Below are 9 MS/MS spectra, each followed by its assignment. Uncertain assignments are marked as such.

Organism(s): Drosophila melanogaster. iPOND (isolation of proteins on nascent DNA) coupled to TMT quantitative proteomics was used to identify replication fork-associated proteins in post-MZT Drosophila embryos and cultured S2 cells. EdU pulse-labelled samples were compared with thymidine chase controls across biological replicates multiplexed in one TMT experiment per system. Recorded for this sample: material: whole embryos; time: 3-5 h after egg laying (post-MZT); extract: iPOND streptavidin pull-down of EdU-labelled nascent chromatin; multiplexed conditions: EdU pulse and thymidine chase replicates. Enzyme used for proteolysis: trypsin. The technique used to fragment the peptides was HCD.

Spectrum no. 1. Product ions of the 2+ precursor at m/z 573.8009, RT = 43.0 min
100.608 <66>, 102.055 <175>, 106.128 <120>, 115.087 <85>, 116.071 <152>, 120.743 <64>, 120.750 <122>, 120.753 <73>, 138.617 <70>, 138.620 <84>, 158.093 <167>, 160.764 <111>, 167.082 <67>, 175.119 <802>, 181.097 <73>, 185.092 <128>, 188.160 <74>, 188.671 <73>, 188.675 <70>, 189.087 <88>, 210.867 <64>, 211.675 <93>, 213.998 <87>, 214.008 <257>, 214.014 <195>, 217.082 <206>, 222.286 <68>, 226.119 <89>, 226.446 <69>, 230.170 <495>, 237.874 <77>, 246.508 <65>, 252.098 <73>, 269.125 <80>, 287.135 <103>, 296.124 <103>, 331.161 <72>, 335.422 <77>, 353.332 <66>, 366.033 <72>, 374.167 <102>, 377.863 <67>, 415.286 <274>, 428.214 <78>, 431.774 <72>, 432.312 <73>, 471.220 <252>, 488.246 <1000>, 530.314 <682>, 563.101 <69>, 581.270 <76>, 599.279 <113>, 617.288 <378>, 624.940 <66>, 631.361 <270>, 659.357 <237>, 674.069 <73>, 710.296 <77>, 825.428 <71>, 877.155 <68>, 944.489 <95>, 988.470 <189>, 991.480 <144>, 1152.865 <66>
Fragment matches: 175.119 (y1 +R) | 488.246 (y4 +PSE) | 617.288 (y5 +E) | 415.286 (b2 +GK(+229.16)) | 530.314 (b3 +D) | 659.357 (b4 +E) | 158.093 (y1-NH3) | 287.135 (y2-NH3) | 374.167 (y3-NH3) | 471.220 (y4-NH3) | 599.279 (y5-H2O) | 825.428 (b6-H2O) | 631.361 (a4) | 167.082 (int. PS-H2O) | 185.092 (int. PS) | 189.087 (int. SE-CO) | 217.082 (int. SE) | 102.055 (E immonium) | 230.170 (whole tag)
Peptide matches:
#1 GK(+229.16)DEPSER: highly likely, 95%

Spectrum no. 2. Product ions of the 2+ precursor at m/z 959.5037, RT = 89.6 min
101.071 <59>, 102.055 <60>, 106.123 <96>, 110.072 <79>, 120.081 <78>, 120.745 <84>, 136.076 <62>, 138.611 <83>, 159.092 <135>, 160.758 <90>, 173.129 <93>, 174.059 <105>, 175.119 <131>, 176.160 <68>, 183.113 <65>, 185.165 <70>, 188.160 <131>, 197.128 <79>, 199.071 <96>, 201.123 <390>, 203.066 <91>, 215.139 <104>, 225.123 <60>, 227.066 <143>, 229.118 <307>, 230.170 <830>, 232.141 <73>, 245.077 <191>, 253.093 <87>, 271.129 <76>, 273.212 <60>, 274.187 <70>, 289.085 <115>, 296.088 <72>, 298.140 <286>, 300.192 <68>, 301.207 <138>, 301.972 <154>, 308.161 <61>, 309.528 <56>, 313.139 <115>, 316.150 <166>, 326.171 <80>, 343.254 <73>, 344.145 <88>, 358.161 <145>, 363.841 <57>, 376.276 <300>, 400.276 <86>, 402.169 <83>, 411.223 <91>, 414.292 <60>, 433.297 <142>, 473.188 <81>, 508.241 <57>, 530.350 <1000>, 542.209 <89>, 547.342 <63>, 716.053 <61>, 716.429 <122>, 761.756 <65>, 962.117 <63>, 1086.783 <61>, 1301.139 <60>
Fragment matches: 376.276 (y1 +K(+229.16)) | 433.297 (y2 +G) | 530.350 (y3 +P) | 716.429 (y4 +W) | 245.077 (b2 +ED) | 358.161 (b3 +L) | 473.188 (b4 +D) | 227.066 (b2-H2O) | 542.209 (b5-H2O) | 102.055 (a1) | 298.140 (int. LDS-H2O) | 300.192 (int. SLV) | 316.150 (int. LDS) | 344.145 (int. DLD) | 159.092 (W immonium) | 230.170 (whole tag)
Peptide matches:
#1 EDLDSLVELTSWPGK(+229.16): almost certain, 99%

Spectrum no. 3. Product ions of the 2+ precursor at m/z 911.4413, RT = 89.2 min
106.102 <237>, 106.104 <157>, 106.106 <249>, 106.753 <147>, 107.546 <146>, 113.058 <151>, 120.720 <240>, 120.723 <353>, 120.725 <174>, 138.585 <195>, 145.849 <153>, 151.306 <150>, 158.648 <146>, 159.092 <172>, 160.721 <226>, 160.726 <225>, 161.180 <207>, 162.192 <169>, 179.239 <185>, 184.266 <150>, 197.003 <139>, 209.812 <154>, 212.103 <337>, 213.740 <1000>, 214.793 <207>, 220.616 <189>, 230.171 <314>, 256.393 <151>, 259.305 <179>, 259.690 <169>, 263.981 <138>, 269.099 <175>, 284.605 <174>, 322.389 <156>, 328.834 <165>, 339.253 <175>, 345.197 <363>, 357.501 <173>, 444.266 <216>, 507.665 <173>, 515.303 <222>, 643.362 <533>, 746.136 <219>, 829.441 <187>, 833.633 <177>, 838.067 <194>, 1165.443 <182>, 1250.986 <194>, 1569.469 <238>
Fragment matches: 345.197 (b1 +(+229.16)-D) | 444.266 (b2 +V) | 515.303 (b3 +A) | 643.362 (b4 +Q) | 829.441 (b5 +W) | 159.092 (W immonium) | 230.171 (whole tag)
Peptide matches:
#1 (+229.16)-DVAQWLGC(+57.02)NPNATF: about even, 55%

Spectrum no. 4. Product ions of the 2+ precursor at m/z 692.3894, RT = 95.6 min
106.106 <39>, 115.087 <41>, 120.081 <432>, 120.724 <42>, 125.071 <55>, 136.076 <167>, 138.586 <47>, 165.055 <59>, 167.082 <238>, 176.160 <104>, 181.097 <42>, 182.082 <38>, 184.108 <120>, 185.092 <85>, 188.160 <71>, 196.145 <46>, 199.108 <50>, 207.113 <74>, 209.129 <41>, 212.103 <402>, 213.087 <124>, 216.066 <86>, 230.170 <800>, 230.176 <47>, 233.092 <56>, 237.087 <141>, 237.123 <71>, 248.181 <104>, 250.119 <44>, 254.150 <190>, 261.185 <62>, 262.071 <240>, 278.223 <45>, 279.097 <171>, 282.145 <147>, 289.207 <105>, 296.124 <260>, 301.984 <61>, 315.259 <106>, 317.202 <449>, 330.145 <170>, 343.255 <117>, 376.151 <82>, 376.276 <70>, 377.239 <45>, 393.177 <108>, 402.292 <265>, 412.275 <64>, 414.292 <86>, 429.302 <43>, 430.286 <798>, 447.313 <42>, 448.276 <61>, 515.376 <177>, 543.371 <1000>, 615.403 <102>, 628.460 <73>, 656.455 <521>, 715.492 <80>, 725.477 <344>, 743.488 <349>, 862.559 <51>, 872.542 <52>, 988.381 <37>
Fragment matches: 182.082 (y1 +Y) | 296.124 (y2 +N) | 393.177 (y3 +P) | 317.202 (b1 +(+229.16)-S) | 430.286 (b2 +L) | 543.371 (b3 +L) | 656.455 (b4 +L) | 743.488 (b5 +S) | 279.097 (y2-NH3) | 376.151 (y3-NH3) | 412.275 (b2-H2O) | 725.477 (b5-H2O) | 872.542 (b6-H2O) | 289.207 (a1) | 402.292 (a2) | 515.376 (a3) | 628.460 (a4) | 715.492 (a5) | 181.097 (int. TP-H2O) | 184.108 (int. PN-CO) | 199.108 (int. TP) | 212.103 (int. PN) | 120.081 (F immonium) | 136.076 (Y immonium) | 230.170 (whole tag)
Peptide matches:
#1 (+229.16)-SLLLSFTPNY: almost certain, 99%

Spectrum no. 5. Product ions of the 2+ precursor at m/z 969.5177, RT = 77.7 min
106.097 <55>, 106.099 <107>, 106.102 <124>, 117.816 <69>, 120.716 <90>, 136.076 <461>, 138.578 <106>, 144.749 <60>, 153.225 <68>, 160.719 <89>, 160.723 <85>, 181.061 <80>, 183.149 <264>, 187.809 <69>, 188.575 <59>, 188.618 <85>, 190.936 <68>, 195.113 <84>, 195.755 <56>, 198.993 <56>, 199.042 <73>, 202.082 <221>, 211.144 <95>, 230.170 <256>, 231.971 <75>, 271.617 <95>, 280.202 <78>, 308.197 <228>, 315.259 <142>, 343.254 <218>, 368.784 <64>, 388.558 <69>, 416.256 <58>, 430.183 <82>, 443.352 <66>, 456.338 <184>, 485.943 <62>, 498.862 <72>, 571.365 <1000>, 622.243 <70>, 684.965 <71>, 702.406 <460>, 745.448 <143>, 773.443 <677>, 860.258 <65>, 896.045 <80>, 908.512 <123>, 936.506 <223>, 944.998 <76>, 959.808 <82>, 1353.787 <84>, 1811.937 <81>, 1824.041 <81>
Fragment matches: 343.254 (b1 +(+229.16)-L) | 456.338 (b2 +L) | 571.365 (b3 +D) | 702.406 (b4 +M) | 773.443 (b5 +A) | 936.506 (b6 +Y) | 315.259 (a1) | 745.448 (a5) | 908.512 (a6) | 183.149 (int. PI-CO) | 195.113 (int. PP) | 202.082 (int. SGG) | 211.144 (int. PI) | 308.197 (int. PPI) | 136.076 (Y immonium) | 230.170 (whole tag)
Peptide matches:
#1 (+229.16)-LLDMAYPPIIQSGGAY: about even, 55%

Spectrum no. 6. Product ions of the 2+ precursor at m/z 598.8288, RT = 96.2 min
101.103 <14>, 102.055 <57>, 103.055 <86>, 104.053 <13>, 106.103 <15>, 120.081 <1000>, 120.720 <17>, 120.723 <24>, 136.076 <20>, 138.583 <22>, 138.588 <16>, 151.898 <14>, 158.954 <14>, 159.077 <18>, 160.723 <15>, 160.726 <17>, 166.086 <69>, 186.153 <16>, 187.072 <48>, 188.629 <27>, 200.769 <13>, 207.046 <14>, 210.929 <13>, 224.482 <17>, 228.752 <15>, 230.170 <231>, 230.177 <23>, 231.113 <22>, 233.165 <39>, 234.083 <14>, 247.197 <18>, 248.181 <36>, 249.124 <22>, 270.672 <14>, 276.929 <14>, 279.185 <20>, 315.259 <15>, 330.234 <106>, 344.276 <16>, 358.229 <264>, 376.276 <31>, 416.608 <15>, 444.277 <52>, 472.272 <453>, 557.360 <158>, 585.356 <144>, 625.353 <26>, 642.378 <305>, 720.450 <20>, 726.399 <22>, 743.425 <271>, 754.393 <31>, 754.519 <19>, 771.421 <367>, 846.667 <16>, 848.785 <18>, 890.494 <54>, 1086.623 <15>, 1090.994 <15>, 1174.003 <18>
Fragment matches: 166.086 (y1 +F) | 358.229 (b1 +(+229.16)-Q) | 472.272 (b2 +N) | 585.356 (b3 +I) | 642.378 (b4 +G) | 771.421 (b5 +E) | 625.353 (b4-NH3) | 754.393 (b5-NH3) | 330.234 (a1) | 444.277 (a2) | 557.360 (a3) | 743.425 (a5) | 159.077 (int. GE-CO) | 187.072 (int. GE) | 102.055 (E immonium) | 120.081 (F immonium) | 230.170 (whole tag)
Peptide matches:
#1 (+229.16)-QNIGEFLF: almost certain, 98%

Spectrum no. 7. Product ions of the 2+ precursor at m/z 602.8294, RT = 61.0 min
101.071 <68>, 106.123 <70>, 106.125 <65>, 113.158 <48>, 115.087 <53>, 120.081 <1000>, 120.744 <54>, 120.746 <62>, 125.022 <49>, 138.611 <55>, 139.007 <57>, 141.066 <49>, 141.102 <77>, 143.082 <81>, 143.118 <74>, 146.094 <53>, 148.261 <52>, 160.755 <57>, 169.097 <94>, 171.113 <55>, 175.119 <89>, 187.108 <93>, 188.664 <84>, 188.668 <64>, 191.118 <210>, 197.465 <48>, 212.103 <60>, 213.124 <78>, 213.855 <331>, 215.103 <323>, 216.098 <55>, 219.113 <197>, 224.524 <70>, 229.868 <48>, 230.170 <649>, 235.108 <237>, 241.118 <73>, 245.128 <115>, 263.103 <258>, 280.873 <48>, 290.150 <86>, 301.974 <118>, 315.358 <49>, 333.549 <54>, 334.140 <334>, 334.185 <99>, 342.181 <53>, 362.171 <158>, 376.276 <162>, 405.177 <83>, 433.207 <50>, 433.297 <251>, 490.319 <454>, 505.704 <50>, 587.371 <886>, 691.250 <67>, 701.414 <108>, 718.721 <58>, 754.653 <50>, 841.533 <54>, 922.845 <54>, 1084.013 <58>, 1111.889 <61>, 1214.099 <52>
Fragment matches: 376.276 (y1 +K(+229.16)) | 433.297 (y2 +G) | 490.319 (y3 +G) | 587.371 (y4 +P) | 701.414 (y5 +N) | 215.103 (b2 +VD) | 362.171 (b3 +F) | 433.207 (b4 +A) | 187.108 (a2) | 212.103 (int. PGG) | 290.150 (int. FAA) | 334.140 (int. DFA) | 405.177 (int. DFAA) | 120.081 (F immonium) | 230.170 (whole tag)
Peptide matches:
#1 VDFAANPGGK(+229.16): almost certain, 99%

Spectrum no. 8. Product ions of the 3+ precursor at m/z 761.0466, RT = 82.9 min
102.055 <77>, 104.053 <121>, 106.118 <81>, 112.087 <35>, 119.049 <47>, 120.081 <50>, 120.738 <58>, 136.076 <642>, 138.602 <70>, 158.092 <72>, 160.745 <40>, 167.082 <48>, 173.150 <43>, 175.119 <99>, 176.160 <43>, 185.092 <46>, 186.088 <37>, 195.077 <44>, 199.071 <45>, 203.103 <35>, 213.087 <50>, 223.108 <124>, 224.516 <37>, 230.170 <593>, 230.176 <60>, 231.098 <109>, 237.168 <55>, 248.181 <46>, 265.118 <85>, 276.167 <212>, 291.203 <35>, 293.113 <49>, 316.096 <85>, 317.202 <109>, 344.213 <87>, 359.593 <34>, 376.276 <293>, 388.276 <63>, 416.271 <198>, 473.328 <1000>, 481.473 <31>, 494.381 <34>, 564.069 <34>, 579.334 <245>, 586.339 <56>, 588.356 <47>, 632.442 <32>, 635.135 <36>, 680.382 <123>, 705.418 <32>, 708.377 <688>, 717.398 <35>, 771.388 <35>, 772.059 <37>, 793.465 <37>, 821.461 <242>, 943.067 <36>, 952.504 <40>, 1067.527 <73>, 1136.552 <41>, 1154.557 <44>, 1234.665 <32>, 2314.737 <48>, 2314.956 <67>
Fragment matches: 376.276 (y1 +K(+229.16)) | 473.328 (y2 +P) | 237.168 (y2(2+)) | 588.356 (y3 +D) | 717.398 (y4 +E) | 317.202 (b1 +(+229.16)-S) | 416.271 (b2 +V) | 579.334 (b3 +Y) | 708.377 (b4 +E) | 821.461 (b5 +I) | 388.276 (a2) | 680.382 (a4) | 793.465 (a5) | 185.092 (int. DP-CO) | 203.103 (int. ET-CO) | 213.087 (int. DP) | 231.098 (int. ET) | 265.118 (int. YE-CO) | 293.113 (int. YE) | 102.055 (E immonium) | 104.053 (M immonium) | 136.076 (Y immonium) | 230.170 (whole tag)
Peptide matches:
#1 (+229.16)-SVYEIM(+15.99)DSYETEDPK(+229.16) as its M+1 isotope: highly likely, 90%

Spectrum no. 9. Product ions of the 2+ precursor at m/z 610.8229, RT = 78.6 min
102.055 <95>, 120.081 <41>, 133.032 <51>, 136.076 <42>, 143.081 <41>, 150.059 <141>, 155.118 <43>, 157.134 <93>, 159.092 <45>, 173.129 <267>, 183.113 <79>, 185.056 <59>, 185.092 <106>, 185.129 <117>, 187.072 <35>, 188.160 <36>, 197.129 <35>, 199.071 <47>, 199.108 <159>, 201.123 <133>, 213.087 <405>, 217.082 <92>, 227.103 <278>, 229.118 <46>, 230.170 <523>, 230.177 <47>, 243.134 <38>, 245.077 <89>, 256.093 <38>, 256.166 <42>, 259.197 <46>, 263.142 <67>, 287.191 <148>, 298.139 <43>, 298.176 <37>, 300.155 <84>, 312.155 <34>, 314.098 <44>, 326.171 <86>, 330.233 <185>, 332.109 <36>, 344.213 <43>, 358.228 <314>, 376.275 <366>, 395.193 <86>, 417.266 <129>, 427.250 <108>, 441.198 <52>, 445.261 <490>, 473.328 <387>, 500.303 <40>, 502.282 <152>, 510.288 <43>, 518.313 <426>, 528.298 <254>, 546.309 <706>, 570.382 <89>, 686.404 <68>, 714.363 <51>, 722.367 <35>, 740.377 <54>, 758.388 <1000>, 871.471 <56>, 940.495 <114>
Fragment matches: 150.059 (y1 +M) | 263.142 (y2 +I) | 287.191 (b1 +(+229.16)-G) | 358.228 (b2 +A) | 445.261 (b3 +S) | 546.309 (b4 +T) | 758.388 (b6 +PD) | 871.471 (b7 +L) | 427.250 (b3-H2O) | 528.298 (b4-H2O) | 740.377 (b6-H2O) | 940.495 (b8-H2O) | 259.197 (a1) | 330.233 (a2) | 417.266 (a3) | 518.313 (a4) | 173.129 (int. LS-CO) | 183.113 (int. LS-H2O) | 185.092 (int. PD-CO) | 199.108 (int. TP) | 201.123 (int. LS) | 213.087 (int. PD) | 229.118 (int. DL) | 326.171 (int. PDL) | 230.170 (whole tag)
Peptide matches:
#1 (+229.16)-GASTPDLSIM: almost certain, 99%